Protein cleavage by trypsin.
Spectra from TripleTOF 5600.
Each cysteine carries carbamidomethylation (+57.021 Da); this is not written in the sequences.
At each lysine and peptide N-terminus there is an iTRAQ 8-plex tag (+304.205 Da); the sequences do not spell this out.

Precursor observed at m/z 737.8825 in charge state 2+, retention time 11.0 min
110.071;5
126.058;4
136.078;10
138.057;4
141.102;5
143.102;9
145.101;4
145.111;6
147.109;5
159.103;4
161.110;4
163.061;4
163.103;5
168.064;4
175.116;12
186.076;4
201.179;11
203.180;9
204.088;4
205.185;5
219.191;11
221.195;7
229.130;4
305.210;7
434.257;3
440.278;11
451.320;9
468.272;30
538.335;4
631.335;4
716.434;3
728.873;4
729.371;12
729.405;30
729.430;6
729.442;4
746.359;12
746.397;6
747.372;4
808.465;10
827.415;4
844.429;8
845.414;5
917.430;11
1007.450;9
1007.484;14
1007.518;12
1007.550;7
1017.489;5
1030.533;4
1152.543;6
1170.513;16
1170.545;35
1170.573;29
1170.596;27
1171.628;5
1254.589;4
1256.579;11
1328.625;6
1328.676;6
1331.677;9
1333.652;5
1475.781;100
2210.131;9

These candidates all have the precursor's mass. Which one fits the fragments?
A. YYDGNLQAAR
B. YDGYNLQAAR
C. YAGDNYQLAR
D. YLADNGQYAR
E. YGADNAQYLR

YYDGNLQAAR, labeled A. The number of matched b and y ions is 9 for A, 5 for B, 3 for C, 3 for D and 3 for E.

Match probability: 0.99
Identified fragments: 136.078: imm Y, 175.116: y1, 229.130: y2-NH3, 305.210: intact tag, 440.278: a1, 468.272: b1, 631.335: b2, 728.873: prec-H2O++, 729.371: prec-NH3++, 729.405: y7, 746.359: b3, 827.415: y8-NH3, 844.429: y8, 917.430: b5, 1007.484: y9, 1030.533: b6